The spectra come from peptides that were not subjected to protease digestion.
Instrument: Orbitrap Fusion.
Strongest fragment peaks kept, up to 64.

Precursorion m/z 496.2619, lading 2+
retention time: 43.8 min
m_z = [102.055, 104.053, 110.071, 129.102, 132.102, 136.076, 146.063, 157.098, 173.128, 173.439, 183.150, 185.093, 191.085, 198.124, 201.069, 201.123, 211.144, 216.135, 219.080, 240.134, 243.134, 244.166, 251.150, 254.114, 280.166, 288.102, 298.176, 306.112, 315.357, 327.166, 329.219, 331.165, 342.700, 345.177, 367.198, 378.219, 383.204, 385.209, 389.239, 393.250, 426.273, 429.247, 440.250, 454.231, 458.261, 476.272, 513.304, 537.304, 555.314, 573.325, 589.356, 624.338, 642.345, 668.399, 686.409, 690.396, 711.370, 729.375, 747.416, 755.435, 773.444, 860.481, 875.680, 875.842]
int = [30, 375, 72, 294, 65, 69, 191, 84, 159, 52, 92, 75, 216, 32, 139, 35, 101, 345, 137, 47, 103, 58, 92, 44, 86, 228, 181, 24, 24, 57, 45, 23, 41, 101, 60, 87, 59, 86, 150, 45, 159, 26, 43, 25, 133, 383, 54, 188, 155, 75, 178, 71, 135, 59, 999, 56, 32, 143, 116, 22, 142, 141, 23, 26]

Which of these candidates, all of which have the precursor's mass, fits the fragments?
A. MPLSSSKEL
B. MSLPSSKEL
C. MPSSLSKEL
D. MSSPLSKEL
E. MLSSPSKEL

MSSPLSKEL, option D. b and y ions matched: 4 for A, 6 for B, 5 for C, 9 for D and 5 for E.

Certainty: secure
Annotated peaks: 102.055 imm(E) | 104.053 imm(M) | 132.102 y1 | 157.098 int SP-CO | 173.128 int LS-CO | 183.150 int PL-CO | 185.093 int SP | 191.085 a2 | 198.124 int SK-H2O | 201.069 b2-H2O | 201.123 int LS | 211.144 int PL | 216.135 int SK | 219.080 b2 | 243.134 y2-H2O | 280.166 int SPL-H2O | 288.102 b3-H2O | 298.176 int SPL | 306.112 b3 | 327.166 int SKE-H2O | 329.219 int LSK | 345.177 int SKE | 378.219 y7-H2O^2 | 385.209 int SSPL | 389.239 y3 | 426.273 int PLSK | 458.261 y4-H2O | 476.272 y4 | 555.314 int PLSKE | 589.356 y5 | 668.399 y6-H2O | 686.409 y6 | 755.435 y7-H2O | 773.444 y7 | 860.481 y8